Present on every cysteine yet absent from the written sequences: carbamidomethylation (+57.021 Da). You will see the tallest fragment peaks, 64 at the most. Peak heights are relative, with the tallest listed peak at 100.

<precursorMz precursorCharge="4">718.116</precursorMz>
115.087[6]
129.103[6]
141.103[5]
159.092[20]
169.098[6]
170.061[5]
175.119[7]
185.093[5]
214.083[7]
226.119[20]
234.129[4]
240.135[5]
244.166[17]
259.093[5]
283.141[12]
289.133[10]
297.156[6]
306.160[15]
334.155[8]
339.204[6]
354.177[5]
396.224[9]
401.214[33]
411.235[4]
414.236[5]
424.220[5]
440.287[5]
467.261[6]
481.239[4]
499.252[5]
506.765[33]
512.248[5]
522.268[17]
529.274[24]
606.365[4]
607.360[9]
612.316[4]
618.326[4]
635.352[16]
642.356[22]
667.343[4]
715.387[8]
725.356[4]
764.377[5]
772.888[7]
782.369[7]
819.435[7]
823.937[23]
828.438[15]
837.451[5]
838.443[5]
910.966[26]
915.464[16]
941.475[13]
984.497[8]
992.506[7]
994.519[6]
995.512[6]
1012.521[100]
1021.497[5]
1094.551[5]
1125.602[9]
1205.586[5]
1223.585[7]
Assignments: [(141.103, "internal-PA-CO"), (159.092, "imm W"), (169.098, "internal-PA"), (175.119, "y1"), (185.093, "internal-SP"), (214.083, "b3-H2O"), (226.119, "internal-PQ"), (240.135, "internal-PAA"), (259.093, "internal-EE"), (283.141, "internal-GPQ"), (297.156, "internal-PAAG"), (339.204, "internal-PQL"), (354.177, "internal-AGPQ"), (396.224, "internal-GPQL"), (401.214, "y3"), (424.220, "b5-H2O"), (467.261, "internal-PAGLGA"), (481.239, "b6-H2O"), (499.252, "b6"), (506.765, "y8^2"), (512.248, "y4-NH3"), (522.268, "internal-PAAGPQ"), (529.274, "y4"), (612.316, "internal-PSWLQ"), (618.326, "y10-H2O^2"), (642.356, "y5"), (667.343, "b8"), (819.435, "b10-H2O"), (823.937, "y15^2"), (828.438, "y6"), (837.451, "b10"), (915.464, "y7"), (994.519, "y8-H2O"), (1012.521, "y8"), (1094.551, "b13"), (1125.602, "y9"), (1205.586, "b14-H2O"), (1223.585, "b14")]
Call: GSSPLGPAGLGAEEPAAGPQLPSWLQPER
Probability: 90%
Lower-ranked matches: none
Molecular formula: C127H197N35O41
Calculated mass: 2868.4406 Da
Matched intensity: 69%
Backbone bonds with an ion: 13 of 28
Protein: Protein Mis18-beta (OIP5, O43482)
Precursor neutral mass: 2868.435 Da
Order not fixed by the main ion series: G1-G6, P7-A8, G9-L10, G11-E13, P15-Q20, P27-E28

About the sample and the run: Sample organism: Homo sapiens. Proteins were digested with trypsin. Fragmented using HCD.